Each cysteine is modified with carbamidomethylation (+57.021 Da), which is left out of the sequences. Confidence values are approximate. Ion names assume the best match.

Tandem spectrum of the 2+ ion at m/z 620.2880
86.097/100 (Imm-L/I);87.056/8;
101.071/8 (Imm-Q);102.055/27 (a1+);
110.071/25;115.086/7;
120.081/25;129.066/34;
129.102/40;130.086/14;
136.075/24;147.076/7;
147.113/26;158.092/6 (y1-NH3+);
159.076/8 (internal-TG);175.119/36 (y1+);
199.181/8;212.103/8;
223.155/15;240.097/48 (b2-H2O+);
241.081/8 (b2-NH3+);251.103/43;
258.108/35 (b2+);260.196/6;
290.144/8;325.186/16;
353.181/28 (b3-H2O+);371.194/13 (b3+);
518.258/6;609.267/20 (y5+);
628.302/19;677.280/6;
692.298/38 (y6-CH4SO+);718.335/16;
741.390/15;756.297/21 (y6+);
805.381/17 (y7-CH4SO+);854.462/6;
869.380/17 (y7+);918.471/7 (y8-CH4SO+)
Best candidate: EQLIM[Oxidation]EM[Oxidation]TGR
Estimated probability: 99%
Theoretical neutral mass: 1238.5635 Da; Error: -1.7 ppm; Intensity explained: 53%; Observed mass: 1238.561 Da

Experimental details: The digestion used trypsin. MS used: Q Exactive.